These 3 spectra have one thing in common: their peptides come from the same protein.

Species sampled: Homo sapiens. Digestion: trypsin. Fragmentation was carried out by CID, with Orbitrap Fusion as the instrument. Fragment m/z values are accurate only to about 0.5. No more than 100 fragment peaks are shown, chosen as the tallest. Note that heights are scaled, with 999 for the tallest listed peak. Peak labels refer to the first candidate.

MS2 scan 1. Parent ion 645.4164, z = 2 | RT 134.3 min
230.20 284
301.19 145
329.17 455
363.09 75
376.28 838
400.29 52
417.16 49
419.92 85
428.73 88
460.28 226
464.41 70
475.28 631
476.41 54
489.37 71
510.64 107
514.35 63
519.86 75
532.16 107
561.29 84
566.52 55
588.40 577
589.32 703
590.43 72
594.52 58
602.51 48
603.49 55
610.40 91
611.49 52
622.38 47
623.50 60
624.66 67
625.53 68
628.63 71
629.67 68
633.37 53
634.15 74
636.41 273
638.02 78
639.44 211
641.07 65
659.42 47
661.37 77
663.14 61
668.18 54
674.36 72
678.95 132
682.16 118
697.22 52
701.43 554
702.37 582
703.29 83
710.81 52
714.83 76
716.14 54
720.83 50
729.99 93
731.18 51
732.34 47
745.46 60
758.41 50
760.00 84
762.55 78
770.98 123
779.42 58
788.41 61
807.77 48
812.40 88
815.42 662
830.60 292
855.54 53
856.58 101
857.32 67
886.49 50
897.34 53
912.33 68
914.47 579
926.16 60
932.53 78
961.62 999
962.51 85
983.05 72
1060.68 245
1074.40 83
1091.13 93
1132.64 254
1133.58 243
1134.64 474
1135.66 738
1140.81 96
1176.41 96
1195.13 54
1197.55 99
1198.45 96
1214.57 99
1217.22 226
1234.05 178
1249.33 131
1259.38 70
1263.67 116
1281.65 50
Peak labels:
m/z 376.28: y1 +K(+229.16)
m/z 475.28: y2 +V
m/z 588.40: y3 +L
m/z 701.43: y4 +L
m/z 830.60: y5 +E
m/z 961.62: y6 +M
m/z 329.17: b1 +(+229.16)-V
m/z 460.28: b2 +M
m/z 589.32: b3 +E
m/z 702.37: b4 +L
m/z 815.42: b5 +L
m/z 914.47: b6 +V
m/z 301.19: a1
m/z 561.29: a3
m/z 674.36: a4
m/z 886.49: a6
m/z 636.41: parent-H2O++
m/z 476.41: y2 iso1
m/z 590.43: b3 iso1
m/z 703.29: b4 iso1
m/z 962.51: y6 iso1
Peptide call: (+229.16)-VMELLVK(+229.16)
Certainty: firm, 99%
Alternative assignments: none

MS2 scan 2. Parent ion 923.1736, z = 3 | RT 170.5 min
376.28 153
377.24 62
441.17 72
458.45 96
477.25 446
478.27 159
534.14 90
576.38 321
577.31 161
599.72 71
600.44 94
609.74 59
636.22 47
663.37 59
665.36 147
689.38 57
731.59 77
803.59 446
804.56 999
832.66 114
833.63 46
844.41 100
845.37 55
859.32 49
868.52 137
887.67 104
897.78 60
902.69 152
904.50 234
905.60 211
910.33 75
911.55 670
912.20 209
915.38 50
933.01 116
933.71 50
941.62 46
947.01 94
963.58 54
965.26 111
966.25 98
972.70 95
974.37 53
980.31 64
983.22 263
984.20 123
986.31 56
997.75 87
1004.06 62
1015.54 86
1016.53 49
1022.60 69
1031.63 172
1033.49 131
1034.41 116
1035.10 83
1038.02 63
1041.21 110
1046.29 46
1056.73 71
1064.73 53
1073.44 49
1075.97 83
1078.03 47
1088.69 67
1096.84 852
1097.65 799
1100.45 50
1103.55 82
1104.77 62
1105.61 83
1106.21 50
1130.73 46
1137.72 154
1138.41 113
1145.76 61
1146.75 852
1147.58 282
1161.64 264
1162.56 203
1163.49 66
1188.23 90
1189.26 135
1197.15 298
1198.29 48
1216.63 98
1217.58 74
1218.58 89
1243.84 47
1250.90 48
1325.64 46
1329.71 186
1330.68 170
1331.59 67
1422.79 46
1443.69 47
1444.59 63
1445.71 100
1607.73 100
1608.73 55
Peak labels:
m/z 376.28: y1 +K(+229.16)
m/z 477.25: y2 +T
m/z 576.38: y3 +V
m/z 689.38: y4 +I
m/z 803.59: y5 +N
m/z 904.50: y6 +T
m/z 1033.49: y7 +E
m/z 1161.64: y9 +GA
m/z 844.41: b5
m/z 915.38: b6 +A
m/z 1103.55: b8 +ST
m/z 1216.63: b9 +L
m/z 1329.71: b10 +L
m/z 665.36: b10++
m/z 1443.69: b11 +N
m/z 983.22: b16++
m/z 1096.84: b18++ +NI
m/z 1015.54: y7-H2O
m/z 478.27: y2 iso1
m/z 577.31: y3 iso1
m/z 845.37: b5 iso1
m/z 1162.56: y9 iso1
m/z 1217.58: b9 iso1
m/z 1330.68: b10 iso1
Peptide call: (+229.16)-NQMQIASTLLNYGAETNIVTK(+229.16)
Certainty: firm, 99%
Alternative assignments: none

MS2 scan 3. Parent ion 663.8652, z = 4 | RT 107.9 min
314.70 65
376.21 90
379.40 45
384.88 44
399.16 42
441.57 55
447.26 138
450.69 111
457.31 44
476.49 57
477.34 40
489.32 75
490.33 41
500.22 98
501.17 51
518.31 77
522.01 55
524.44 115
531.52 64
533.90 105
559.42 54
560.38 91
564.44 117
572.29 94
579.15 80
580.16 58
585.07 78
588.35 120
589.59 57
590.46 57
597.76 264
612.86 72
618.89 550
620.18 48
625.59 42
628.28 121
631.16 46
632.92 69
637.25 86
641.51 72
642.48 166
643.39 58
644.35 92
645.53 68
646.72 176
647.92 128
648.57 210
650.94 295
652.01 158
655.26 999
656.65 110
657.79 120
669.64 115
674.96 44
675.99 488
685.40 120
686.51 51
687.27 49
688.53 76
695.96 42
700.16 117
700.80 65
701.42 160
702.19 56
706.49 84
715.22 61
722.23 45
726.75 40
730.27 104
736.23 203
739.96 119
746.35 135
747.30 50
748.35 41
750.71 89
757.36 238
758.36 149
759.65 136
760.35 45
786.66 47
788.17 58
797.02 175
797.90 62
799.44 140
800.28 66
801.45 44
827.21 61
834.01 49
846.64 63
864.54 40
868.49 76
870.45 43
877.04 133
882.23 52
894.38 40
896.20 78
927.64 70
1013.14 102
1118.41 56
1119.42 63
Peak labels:
m/z 376.21: y1 +K(+229.16)
m/z 447.26: y2 +A
m/z 518.31: y3 +A
m/z 533.90: y8++
m/z 675.99: y11++ +NGL
m/z 739.96: y12++ +Q
m/z 797.02: y13++ +N
m/z 877.04: y14++ +C(+57.02)
m/z 927.64: y15++ +T
m/z 457.31: b3 +(+229.16)-GGI
m/z 572.29: b4 +D
m/z 685.40: b5 +I
m/z 799.44: b6 +N
m/z 618.89: y10++ or y15+++
m/z 686.51: b5 iso1
m/z 800.28: b6 iso1
Peptide call: (+229.16)-GGIDINTC(+57.02)NQNGLNALHLAAK(+229.16)
Certainty: firm, 99%
Alternative assignments: none

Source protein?
Ankyrin-2 (ANK2, Q01484).